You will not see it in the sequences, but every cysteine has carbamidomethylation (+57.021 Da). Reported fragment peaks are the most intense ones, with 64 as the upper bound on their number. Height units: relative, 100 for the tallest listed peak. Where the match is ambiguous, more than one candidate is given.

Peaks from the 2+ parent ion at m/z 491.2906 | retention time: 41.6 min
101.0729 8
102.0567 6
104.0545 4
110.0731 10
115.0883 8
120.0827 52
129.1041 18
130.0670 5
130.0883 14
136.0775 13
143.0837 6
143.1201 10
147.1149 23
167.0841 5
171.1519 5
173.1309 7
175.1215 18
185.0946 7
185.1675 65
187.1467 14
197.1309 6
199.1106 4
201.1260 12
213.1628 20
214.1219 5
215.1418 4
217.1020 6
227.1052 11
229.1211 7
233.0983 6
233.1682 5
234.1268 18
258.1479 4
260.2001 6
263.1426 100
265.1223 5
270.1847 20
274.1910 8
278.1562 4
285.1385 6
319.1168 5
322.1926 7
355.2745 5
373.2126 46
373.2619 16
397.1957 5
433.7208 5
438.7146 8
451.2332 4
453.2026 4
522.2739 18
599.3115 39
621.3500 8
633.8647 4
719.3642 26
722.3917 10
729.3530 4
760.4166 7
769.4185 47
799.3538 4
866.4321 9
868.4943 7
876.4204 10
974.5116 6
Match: LVGLPEPEK
P(correct): 99%
Runners-up: n/a
Chemical formula: C45H76N10O14
Calculated monoisotopic mass: 980.5542 Da
Intensity explained: 37%
Bond coverage: 6 of 8
Measured neutral mass: 980.567 Da
Fragment ions: a2 at 185.1675, y7 at 769.4185, y3 at 373.2126, y5 at 599.3115, y1 at 147.1149, b3 at 270.1847, b2 at 213.1628, y1-18 at 129.1041, y1-17 at 130.0883, y8 at 868.4943, Imm-E at 102.0567, y2-18 at 258.1479, internal-PEPE at 453.2026

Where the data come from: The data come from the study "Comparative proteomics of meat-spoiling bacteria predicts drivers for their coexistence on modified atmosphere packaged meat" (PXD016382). Five meat-spoiling bacteria (Brochothrix thermosphacta and four lactic acid bacteria of the genera Carnobacterium and Leuconostoc) were grown in a meat simulation medium under constant aeration with air, 100% N2, 30% CO2/70% O2 or 30% CO2/70% N2. The study asks how oxygen and carbon dioxide reshape each species' proteome, using label-free quantitative proteomics of exponential-phase cells from triplicate cultures. Proteolytic enzyme: trypsin. Spectra were acquired by HCD fragmentation; the instrument was Q Exactive HF-X.